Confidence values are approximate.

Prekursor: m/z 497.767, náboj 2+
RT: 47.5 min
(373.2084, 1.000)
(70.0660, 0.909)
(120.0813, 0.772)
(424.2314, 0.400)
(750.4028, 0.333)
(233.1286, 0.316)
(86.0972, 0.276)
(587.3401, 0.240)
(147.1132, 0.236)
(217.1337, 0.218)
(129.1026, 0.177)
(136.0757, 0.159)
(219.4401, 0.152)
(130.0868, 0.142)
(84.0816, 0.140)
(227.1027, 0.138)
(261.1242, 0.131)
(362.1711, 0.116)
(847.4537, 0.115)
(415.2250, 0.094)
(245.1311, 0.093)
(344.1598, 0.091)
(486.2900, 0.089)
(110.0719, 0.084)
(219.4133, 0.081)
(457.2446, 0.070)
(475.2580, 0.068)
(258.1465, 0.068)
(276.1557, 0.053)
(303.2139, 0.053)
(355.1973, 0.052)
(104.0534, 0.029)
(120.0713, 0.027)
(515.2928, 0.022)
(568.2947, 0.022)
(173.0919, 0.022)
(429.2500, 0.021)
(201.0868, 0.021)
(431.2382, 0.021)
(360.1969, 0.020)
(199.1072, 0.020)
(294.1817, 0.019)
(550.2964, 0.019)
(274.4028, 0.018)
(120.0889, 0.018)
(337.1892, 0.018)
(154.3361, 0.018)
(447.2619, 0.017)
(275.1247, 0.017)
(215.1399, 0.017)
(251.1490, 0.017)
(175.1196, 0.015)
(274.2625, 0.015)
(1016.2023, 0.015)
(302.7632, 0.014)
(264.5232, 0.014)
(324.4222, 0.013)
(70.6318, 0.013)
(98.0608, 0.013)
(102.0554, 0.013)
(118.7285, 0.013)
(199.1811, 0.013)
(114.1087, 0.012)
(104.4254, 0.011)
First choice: FPYTIPEK
Certainty: high
Alternatives: none in contention
Modified residues: none
Molecular formula: C49H71N9O13
Monoisotopic mass: 993.5171 Da
Bond coverage: 7 of 7
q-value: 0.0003
Precursor neutral mass: 993.519 Da
Order taken from the database: none
Annotated peaks: 147.1132 is y1+, 276.1557 is y2+, 373.2084 is y3+, 486.2900 is y4+, 587.3401 is y5+, 750.4028 is y6+, 847.4537 is y7+, 424.2314 is y7++, 245.1311 is b2+, 129.1026 is y1-H2O+, 130.0868 is y1-NH3+, 258.1465 is y2-H2O+, 355.1973 is y3-H2O+, 415.2250 is y7-H2O++, 217.1337 is a2+, 199.1072 is internal PE-CO, 215.1399 is internal TI, 227.1027 is internal PE, 233.1286 is internal PY-CO, 261.1242 is internal PY, 344.1598 is internal PYT-H2O, 362.1711 is internal PYT, 475.2580 is internal PYTI, 70.0660 is Imm-P, 84.0816 is Imm-K-NH3, 86.0972 is Imm-L/I, 102.0554 is Imm-E, 120.0813 is Imm-F, 136.0757 is Imm-Y

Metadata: Sample from Drosophila melanogaster. Sample conditions: material: flight muscle. Proteolysis: trypsin. Instrument: Q Exactive HF (fragmentation by HCD).